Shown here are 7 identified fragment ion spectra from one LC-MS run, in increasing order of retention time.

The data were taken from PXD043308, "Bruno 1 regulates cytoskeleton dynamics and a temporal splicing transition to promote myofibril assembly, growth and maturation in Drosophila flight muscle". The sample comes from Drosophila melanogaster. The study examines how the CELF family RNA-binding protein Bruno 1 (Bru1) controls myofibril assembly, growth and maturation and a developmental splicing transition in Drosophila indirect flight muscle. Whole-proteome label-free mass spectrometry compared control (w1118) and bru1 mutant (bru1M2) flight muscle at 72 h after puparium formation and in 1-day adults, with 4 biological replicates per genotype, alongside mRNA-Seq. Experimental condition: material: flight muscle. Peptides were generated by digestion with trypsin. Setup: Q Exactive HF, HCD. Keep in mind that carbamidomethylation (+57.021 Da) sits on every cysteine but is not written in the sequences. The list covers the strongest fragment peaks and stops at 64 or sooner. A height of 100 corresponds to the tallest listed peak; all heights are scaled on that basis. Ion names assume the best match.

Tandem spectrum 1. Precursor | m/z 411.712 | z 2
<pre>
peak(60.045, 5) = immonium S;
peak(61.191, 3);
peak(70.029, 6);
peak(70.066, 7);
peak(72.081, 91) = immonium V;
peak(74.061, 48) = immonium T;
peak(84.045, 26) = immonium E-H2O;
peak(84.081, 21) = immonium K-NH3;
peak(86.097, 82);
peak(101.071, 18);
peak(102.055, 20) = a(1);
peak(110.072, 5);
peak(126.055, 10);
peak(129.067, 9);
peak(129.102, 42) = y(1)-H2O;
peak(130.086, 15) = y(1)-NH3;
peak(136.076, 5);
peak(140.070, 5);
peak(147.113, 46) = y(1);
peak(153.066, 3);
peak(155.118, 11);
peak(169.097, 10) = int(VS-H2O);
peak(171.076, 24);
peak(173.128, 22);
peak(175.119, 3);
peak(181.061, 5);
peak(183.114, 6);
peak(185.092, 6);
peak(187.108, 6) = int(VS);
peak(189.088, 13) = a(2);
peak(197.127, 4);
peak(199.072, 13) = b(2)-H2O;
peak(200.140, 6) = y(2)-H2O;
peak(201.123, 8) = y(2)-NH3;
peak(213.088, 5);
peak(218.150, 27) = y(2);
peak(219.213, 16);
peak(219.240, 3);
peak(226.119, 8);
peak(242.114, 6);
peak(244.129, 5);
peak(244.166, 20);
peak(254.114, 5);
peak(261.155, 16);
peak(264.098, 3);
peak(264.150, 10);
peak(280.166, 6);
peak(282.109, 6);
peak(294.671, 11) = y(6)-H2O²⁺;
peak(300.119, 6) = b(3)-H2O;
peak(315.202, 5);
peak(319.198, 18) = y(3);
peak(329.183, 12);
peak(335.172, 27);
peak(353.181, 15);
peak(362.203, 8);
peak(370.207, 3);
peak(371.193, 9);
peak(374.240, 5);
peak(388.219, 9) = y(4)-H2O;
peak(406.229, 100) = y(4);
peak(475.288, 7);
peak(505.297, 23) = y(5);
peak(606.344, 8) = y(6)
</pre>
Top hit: ESTVSTAK
Confidence in the match: almost certain
Monoisotopic mass: 821.4131 Da | Taxon: Drosophila melanogaster

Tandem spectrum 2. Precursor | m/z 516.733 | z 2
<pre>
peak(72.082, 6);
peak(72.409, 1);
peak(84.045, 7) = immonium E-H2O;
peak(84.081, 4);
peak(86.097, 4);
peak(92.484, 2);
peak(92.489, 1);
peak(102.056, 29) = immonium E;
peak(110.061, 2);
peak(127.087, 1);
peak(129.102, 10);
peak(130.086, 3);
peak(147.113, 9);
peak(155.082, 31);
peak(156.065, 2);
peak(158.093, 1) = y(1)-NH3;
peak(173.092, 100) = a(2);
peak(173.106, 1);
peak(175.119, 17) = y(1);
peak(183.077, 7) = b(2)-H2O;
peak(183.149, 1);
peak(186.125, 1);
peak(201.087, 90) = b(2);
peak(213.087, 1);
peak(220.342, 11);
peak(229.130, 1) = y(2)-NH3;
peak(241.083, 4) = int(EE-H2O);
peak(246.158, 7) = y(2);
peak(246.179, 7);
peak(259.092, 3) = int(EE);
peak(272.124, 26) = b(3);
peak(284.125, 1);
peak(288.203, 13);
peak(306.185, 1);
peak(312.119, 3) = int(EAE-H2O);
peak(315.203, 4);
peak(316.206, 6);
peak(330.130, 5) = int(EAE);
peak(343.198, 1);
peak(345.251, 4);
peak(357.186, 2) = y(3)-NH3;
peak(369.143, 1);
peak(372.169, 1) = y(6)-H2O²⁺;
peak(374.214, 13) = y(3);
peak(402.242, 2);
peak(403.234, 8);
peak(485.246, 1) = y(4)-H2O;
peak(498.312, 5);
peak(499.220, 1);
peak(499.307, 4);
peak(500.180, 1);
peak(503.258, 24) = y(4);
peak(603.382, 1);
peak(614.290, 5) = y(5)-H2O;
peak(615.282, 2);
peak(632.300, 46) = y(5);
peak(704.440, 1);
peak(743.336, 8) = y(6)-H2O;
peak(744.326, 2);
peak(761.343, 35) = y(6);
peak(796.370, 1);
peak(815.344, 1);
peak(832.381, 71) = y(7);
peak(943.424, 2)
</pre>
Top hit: AEAEEEQAR
Confidence in the match: almost certain
Monoisotopic mass: 1031.4520 Da | Taxon: Drosophila melanogaster

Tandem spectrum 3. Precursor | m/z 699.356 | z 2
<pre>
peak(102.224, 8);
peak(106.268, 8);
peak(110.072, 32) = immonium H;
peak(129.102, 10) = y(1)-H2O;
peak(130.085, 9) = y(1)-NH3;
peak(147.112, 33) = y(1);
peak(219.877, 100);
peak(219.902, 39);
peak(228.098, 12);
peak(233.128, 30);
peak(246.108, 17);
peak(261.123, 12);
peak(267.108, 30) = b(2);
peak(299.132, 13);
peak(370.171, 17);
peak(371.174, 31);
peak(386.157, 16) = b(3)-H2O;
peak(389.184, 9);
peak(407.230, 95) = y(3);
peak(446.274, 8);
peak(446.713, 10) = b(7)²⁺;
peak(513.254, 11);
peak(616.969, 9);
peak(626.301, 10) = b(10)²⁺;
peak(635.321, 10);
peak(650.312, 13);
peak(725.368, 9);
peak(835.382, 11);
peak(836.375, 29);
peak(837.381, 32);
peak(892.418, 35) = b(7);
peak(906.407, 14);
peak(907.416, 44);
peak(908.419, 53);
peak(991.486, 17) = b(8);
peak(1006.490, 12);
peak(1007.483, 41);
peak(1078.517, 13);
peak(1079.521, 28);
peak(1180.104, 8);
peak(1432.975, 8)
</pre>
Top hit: HEHHTIHVPYK
Confidence in the match: highly likely
Monoisotopic mass: 1396.7000 Da | Taxon: Drosophila melanogaster

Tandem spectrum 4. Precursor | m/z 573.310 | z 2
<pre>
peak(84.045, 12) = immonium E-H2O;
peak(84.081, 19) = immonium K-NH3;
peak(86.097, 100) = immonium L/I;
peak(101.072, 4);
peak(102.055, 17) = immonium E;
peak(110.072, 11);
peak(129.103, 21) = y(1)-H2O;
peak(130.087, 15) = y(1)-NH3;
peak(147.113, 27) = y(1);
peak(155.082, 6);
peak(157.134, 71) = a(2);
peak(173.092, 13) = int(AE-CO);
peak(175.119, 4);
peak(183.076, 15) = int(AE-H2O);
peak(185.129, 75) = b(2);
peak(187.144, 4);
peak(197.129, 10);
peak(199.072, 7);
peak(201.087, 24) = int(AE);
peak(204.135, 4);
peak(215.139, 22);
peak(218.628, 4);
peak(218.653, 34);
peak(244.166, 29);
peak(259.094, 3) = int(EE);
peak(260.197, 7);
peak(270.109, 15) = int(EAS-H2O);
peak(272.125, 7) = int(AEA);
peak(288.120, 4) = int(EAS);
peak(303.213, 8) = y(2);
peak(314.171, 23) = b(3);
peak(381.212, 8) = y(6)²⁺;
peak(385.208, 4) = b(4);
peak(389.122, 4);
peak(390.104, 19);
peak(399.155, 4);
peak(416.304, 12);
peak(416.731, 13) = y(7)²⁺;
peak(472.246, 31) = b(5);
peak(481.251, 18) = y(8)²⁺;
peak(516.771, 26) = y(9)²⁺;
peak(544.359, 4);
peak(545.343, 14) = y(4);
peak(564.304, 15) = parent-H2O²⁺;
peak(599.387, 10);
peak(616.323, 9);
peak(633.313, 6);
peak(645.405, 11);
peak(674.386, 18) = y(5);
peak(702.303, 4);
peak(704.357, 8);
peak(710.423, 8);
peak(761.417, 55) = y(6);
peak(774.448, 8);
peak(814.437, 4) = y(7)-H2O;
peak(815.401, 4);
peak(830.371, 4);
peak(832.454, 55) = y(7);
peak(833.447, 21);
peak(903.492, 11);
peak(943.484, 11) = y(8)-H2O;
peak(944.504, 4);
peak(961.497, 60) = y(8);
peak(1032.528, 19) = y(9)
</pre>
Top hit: LAEASEELRK
Confidence in the match: almost certain
Monoisotopic mass: 1144.6088 Da | Taxon: Drosophila melanogaster

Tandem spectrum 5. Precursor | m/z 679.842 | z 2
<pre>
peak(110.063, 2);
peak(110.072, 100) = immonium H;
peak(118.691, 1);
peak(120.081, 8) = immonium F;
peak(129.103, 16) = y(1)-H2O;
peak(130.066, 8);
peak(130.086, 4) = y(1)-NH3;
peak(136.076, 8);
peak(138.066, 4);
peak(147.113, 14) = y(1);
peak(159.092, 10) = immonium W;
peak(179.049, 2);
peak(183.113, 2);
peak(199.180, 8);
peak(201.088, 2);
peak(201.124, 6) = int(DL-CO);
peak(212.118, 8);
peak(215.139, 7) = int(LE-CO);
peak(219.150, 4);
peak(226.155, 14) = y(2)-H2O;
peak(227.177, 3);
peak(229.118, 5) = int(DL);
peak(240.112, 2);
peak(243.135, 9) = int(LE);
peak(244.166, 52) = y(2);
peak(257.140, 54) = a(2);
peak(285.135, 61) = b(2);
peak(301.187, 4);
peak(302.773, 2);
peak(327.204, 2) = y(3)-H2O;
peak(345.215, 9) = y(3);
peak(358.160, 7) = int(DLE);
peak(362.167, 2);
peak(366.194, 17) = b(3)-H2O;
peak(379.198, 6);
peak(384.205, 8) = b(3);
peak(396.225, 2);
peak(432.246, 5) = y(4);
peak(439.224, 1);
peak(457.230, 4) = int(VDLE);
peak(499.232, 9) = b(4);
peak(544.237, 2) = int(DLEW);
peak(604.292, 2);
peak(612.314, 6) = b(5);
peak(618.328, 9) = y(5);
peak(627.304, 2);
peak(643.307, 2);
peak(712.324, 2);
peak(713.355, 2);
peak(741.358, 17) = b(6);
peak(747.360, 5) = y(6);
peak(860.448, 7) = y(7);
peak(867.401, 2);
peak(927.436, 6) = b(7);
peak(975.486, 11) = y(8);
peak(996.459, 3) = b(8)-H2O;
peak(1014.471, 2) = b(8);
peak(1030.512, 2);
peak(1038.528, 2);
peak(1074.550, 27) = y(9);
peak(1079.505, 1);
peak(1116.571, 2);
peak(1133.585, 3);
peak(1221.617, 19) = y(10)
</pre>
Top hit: HFVDLEWSTPK
Confidence in the match: almost certain
Monoisotopic mass: 1357.6667 Da | Taxon: Drosophila melanogaster

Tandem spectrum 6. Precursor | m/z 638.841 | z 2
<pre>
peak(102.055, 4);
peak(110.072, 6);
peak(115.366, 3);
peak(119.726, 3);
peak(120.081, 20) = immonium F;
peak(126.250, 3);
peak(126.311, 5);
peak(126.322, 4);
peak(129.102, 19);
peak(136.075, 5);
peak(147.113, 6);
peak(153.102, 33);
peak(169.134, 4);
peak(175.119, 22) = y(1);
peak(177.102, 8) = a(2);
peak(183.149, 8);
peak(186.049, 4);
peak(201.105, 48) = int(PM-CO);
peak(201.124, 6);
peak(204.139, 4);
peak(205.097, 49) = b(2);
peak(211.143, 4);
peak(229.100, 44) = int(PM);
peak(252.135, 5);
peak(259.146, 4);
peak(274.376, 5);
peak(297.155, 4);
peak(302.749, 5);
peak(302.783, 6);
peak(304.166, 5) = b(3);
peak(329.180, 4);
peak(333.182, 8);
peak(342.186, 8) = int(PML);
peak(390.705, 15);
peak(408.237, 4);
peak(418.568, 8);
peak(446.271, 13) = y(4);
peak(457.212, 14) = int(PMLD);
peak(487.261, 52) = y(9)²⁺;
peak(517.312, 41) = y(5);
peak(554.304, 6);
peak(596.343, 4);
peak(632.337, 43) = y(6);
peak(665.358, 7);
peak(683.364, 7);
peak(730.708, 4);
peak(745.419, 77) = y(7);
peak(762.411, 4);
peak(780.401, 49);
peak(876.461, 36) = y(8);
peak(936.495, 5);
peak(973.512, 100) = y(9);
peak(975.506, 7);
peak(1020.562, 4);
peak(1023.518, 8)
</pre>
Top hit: FGVPMLDAGTIR
Confidence in the match: almost certain
Monoisotopic mass: 1275.6645 Da | Taxon: Drosophila melanogaster

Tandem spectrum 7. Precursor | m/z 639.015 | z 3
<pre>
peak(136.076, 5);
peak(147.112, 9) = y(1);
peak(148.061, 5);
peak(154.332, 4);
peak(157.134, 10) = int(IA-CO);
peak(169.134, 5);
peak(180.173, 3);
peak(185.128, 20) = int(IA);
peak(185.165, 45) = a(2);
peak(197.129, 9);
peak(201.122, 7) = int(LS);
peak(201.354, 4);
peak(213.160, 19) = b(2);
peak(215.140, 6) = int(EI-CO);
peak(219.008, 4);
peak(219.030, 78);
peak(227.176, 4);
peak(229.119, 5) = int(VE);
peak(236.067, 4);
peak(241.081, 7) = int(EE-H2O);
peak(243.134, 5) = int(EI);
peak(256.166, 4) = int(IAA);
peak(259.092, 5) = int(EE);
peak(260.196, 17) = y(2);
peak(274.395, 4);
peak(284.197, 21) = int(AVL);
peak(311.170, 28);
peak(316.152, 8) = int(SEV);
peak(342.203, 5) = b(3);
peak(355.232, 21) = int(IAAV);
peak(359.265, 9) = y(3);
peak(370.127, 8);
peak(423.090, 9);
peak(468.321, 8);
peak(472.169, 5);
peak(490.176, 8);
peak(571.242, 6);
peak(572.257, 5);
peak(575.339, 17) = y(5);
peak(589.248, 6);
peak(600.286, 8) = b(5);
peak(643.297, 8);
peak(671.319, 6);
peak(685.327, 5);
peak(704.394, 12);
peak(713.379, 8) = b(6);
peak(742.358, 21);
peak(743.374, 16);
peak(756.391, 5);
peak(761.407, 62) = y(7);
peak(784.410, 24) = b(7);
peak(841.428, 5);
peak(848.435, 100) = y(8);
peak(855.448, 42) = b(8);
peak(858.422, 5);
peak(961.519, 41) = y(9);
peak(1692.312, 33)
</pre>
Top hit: LVEEEIAAVLSGESEVLK
Confidence in the match: almost certain
Monoisotopic mass: 1914.0197 Da | Taxon: Drosophila melanogaster